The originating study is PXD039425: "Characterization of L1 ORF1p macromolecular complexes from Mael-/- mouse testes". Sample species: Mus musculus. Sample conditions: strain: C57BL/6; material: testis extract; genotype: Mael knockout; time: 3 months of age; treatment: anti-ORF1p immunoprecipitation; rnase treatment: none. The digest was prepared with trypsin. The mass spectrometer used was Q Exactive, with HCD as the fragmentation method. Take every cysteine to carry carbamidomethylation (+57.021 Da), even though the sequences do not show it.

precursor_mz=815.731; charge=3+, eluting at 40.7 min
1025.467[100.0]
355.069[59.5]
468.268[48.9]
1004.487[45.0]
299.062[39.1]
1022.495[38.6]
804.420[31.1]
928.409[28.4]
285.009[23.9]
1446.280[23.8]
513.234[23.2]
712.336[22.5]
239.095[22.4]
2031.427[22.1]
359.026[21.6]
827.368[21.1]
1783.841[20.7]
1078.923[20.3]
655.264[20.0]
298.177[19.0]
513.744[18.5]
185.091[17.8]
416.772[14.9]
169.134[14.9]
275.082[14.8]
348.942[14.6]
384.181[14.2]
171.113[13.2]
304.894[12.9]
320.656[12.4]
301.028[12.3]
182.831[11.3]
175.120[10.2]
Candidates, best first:
  VPHLEEVMSPVTTPTDEDVGHR, probability 90%
Elemental formula: C104H165N29O37S | Share of listed intensity explained: 50% | Protein's organism: Mus musculus | Order taken from the database: V1-V7, M8-S9, P10-T13, E17-D18, V19-H21
Explained peaks: y1+ (175.120), y4+ (468.268), y6+ (712.336), y7+ (827.368), y8+ (928.409), y9+ (1025.467), y9++ (513.234), b7+ (804.420), b9+ (1022.495), b9-H2O+ (1004.487), a2+ (169.134), SP internal (185.091), PVT internal (298.177)